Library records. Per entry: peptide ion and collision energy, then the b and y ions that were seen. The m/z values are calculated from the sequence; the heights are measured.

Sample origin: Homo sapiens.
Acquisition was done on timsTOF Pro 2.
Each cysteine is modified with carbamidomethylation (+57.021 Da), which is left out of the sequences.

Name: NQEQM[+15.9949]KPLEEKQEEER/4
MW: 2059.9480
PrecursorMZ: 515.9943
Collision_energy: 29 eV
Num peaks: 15
304.162 593 y2+
409.704 537 y6++
474.225 618 y7++
538.746 743 y8++
562.247 974 y4+
595.288 512 y9++
643.815 805 y10++
647.245 56 b5+
690.305 999 y5+
818.400 412 y6+
845.409 312 y13++
947.443 319 y7+
1076.485 312 y8+
1114.520 269 b9+
1286.622 537 y10+

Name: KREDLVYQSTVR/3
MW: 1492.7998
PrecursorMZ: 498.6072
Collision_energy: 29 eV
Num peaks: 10
321.682 694 b5++
371.216 808 b6++
375.235 473 y3+
462.267 572 y4+
529.273 701 b4+
590.326 999 y5+
642.357 564 b5+
741.425 648 b6+
753.389 816 y6+
904.489 389 b7+

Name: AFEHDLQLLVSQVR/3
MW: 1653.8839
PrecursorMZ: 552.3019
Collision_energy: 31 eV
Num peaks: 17
274.187 117 y2+
402.246 301 y3+
421.196 205 b7++
477.738 149 b8++
485.214 115 b4+
489.278 999 y4+
588.346 489 y5+
600.241 254 b5+
654.375 151 y11++
701.430 285 y6+
713.325 145 b6+
814.515 203 y7+
841.384 190 b7+
942.573 121 y8+
954.468 444 b8+
1055.657 111 y9+
1067.552 170 b9+

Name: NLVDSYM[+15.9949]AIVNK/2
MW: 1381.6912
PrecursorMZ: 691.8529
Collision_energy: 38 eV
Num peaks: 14
261.156 999 y2+
327.203 549 b3+
360.224 599 y3+
473.308 250 y4+
544.345 639 y5+
691.381 390 y6+
692.325 669 b6+
839.360 340 b7+
854.444 569 y7+
910.398 589 b8+
941.476 659 y8+
1023.482 889 b9+
1056.503 639 y9+
1155.571 549 y10+

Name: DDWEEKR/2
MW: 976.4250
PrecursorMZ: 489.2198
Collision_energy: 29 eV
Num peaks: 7
303.214 641 y2+
417.140 749 b3+
432.257 999 y3+
546.183 641 b4+
561.299 433 y4+
675.226 616 b5+
747.378 741 y5+

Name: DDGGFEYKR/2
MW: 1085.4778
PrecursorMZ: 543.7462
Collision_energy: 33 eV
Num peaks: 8
303.214 932 y2+
466.277 637 y3+
492.173 999 b5+
595.320 303 y4+
621.215 348 b6+
742.388 577 y5+
799.410 747 y6+
856.431 710 y7+